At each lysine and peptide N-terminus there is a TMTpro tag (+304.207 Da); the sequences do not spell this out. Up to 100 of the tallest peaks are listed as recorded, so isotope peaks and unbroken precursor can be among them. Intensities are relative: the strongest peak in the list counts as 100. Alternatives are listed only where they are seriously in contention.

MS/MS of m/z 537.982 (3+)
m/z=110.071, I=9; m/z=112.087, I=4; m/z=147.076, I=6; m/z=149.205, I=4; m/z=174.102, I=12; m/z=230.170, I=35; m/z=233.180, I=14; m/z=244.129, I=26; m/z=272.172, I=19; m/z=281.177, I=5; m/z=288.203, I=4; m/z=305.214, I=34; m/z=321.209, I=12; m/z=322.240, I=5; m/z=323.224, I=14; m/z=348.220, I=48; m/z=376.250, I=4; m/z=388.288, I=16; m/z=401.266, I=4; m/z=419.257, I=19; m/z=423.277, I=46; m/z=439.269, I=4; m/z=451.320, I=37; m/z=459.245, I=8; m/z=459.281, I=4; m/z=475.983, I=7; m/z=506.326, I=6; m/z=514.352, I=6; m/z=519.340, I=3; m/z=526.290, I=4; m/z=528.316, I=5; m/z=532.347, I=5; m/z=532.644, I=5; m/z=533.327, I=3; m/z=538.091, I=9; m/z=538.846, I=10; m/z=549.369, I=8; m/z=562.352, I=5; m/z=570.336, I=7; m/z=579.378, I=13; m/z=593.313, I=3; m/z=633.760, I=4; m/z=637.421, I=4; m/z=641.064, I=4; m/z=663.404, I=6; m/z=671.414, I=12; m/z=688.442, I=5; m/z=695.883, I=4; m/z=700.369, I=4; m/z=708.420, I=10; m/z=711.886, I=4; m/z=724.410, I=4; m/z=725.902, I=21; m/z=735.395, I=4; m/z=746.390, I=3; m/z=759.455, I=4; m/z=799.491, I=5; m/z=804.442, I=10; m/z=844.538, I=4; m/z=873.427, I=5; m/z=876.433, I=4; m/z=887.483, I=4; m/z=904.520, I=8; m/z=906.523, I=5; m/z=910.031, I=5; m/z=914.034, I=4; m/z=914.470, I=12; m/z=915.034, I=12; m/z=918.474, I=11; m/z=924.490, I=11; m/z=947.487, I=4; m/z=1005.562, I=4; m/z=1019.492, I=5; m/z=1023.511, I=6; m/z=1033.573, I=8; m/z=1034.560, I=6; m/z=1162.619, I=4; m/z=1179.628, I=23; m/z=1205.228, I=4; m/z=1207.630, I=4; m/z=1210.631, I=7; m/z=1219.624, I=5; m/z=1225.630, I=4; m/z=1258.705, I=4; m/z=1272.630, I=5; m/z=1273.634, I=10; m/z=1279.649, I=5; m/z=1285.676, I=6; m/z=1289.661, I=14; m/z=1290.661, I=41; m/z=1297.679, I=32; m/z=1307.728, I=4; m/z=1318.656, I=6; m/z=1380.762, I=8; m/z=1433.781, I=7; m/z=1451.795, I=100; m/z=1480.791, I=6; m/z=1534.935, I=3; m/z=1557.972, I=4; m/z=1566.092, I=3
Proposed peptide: NLRSEEQK [highly likely]
PTMs: only the fixed ones | Calculated mass: 1610.9237 Da | Share of listed intensity explained: 16% | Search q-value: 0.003 | Taxon: Mus musculus | Neutral mass: 1610.924 Da | Residues the ladder does not order: S4-E5
Peak labels: 451.320 y1; 579.378 y2; 708.420 y3; 924.490 y5; 419.257 b1; 532.347 b2; 688.442 b3; 904.520 b5; 562.352 y2-NH3; 671.414 b3-NH3; 887.483 b5-NH3; 112.087 immonium R-NH3; 305.214 cleaved tag

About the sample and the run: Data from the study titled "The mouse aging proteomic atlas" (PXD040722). The material is from Mus musculus. Experimental condition: strain: C57BL/6J; genotype: wild type; mixed in run: ages 6, 15, 24 and 30 months. Protein cleavage by trypsin. The mass spectrometer was Orbitrap Fusion Lumos.